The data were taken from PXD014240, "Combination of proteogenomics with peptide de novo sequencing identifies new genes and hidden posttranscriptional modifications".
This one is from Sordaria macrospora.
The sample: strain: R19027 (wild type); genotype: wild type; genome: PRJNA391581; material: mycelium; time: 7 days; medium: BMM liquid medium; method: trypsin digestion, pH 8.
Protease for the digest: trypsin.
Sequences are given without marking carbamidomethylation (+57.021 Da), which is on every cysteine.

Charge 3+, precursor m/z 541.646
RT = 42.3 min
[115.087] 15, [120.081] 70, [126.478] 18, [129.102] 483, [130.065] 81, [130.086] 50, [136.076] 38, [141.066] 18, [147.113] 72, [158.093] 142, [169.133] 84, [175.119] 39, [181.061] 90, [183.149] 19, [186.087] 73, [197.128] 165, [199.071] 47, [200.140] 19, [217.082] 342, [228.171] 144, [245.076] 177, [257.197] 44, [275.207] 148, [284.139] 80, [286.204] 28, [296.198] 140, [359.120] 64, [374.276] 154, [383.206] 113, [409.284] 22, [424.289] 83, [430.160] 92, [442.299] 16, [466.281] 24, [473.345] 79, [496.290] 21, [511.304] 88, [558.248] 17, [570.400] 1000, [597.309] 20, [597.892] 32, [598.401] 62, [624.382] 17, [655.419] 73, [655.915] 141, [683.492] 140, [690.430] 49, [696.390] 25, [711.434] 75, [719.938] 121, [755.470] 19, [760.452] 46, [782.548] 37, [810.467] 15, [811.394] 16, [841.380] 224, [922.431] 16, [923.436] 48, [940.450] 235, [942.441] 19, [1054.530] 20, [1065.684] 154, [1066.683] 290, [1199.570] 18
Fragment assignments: y5 = 570.400; y1-H2O = 129.102; a2 = 217.082; b8 = 940.450; b7 = 841.380; b2 = 245.076; int PV = 197.128; y3 = 374.276; y9 = 1065.684; y2 = 275.207; int VK = 228.171; int NA-CO = 158.093; int PVV = 296.198; y6 = 683.492; int PWV = 383.206; b4 = 430.160; int KPWV = 511.304; int PV-CO = 169.133; int PVVK = 424.289; int PW = 284.139; y4 = 473.345; int NA = 186.087; y1 = 147.113; b3 = 359.120; y1-NH3 = 130.086; b8-NH3 = 923.436; y2-H2O = 257.197; y7 = 782.548; int PWVL = 496.290; int AK = 200.140; b5 = 558.248; b8-H2O = 922.431
Candidate: DENAKPWVLPVVKK
Conf.: 99%
Other contenders: none
Modifications: none
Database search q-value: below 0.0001
From protein: Aspartate aminotransferase (SMACR_01203, A0A8S8ZXZ0)
Protein's organism: Sordaria macrospora
Observed mass: 1621.916 Da